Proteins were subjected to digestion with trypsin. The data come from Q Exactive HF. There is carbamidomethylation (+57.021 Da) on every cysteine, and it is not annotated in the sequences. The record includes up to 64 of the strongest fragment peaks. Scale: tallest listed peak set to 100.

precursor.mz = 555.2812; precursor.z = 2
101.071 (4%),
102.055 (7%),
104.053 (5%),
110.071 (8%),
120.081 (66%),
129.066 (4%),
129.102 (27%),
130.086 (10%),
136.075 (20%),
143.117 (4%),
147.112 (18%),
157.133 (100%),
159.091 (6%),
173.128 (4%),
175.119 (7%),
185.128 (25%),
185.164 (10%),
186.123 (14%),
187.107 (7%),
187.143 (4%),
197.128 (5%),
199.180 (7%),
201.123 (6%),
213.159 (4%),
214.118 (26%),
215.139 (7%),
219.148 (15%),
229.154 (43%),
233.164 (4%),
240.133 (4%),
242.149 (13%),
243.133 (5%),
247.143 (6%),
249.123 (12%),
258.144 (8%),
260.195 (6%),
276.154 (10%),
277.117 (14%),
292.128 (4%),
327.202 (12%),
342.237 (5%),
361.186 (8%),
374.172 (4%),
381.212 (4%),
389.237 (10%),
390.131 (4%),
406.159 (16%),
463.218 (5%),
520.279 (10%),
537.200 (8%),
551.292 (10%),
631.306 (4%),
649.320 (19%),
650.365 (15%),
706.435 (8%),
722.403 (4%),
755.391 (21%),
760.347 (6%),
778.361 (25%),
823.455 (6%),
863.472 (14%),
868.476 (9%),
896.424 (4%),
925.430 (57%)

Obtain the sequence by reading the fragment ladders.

From precursor m/z 555.2812 and charge 2+, the neutral mass comes to 1108.548 Da.

Reading from the C-terminal end, the y series starts at water plus a proton (19.018):
y1 147.112: +128.094 = K
y2 276.154: +129.042 = E
y3 389.237: +113.083 = L/I
y4 520.279: +131.042 = M
y5 649.320: +129.041 = E
y6 778.361: +129.041 = E
y7 925.430: +147.069 = F
Whole peptide (MH+) minus the last y ion: 184.13 = a gap, perhaps A + L/I

Result: [184.13 Da]FEEMLEK, incomplete where a mass is shown. Mass does not tell L from I, so L stands for either.

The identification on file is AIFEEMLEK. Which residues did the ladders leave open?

- AI: calculated 184.121, observed 184.13
Calculated mass 1108.547 Da; observed 1108.548 Da.

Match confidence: 99%
Ion assignments:
y1	147.112
y2	276.154
y3	389.237
y4	520.279
y5	649.320
y6	778.361
y7	925.430
y7^2+	463.218
b2	185.128
y1-H2O	129.102
y1-NH3	130.086
y2-H2O	258.144
y5-H2O	631.306
y6-H2O	760.347
a2	157.133
internal-LE-CO	215.139
internal-LE	243.133
internal-FE-CO	249.123
internal-FE	277.117
internal-EML	374.172
internal-EEM	390.131
internal-FEE	406.159
internal-FEEM	537.200
E immonium	102.055
M immonium	104.053
F immonium	120.081